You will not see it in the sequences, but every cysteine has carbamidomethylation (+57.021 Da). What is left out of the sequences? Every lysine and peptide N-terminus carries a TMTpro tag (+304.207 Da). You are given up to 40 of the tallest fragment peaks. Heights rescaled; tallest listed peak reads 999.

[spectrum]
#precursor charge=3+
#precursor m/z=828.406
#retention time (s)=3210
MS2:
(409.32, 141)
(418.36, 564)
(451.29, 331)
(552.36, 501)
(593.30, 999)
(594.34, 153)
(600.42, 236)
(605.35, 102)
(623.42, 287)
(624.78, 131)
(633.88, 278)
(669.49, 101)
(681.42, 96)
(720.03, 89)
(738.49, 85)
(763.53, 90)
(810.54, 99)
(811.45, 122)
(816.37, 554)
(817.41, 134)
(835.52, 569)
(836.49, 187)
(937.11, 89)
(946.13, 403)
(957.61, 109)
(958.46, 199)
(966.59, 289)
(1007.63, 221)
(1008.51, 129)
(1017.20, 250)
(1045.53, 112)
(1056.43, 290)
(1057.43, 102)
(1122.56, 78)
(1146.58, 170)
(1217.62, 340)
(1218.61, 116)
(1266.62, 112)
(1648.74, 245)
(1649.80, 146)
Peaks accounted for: 451.29 y1+ +K | 552.36 y2+ +T | 623.42 y3+ +A | 738.49 y4+ +D | 835.52 y5+ +P | 418.36 y5++ | 1007.63 y7+ +GD | 1122.56 y8+ +N(deam) | 1266.62 y10+ +GS | 633.88 y10++ | 669.49 y11++ +A | 720.03 y12++ +T | 763.53 y13++ +S | 946.13 y17++ | 593.30 b3+ +AGC | 958.46 b7+ | 1045.53 b8+ +S | 1146.58 b9+ +T | 1217.62 b10+ +A | 681.42 b12++ +GS | 1648.74 b15+ +N(deam)GD | 966.59 b18++ +PDA | 624.78 y10-H2O++ | 811.45 y14-H2O++ | 937.11 y17-H2O++ | 600.42 b10-H2O++ | 957.61 b18-H2O++ | 605.35 y9++ or y3-H2O+ | 1017.20 b19++ or y18-H2O++ | 594.34 b3+ isotope | 836.49 y5+ isotope | 1008.51 y7+ isotope | 1218.61 b10+ isotope | 1649.80 b15+ isotope
Suggested sequence: AGCPPGNSTAGSN(deam)GDPDATK (0.95)
Chemical formula: C89[13C]14H165N25[15N]4O39S
Monoisotopic mass: 2482.1891 Da
Backbone bonds with an ion: 12 of 19
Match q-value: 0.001
Observed mass: 2482.196 Da
Stretches of unproven order: A1-C3, P4-N7, G11-S12, G14-D15

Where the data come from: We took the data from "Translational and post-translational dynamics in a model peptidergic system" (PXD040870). The sample derives from Rattus norvegicus. Tissue lysed, trypsin digested, TMTpro 16-plex labelled and pooled; high pH reversed-phase fractionation (20 fractions) or TiO2/FeNTA phosphopeptide enrichment; nano-LC Orbitrap Fusion Lumos, SPS-MS3. Sample details: strain: Sprague Dawley; material: supraoptic nucleus (neuronal cell bodies); group: treatments mixed within TMT plex: control and 48 h water deprivation; fraction: 13. Protease used: trypsin. Spectra from Orbitrap Fusion Lumos, fragmentation method CID. Low-resolution MS/MS; allow 0.5 m/z on fragment masses.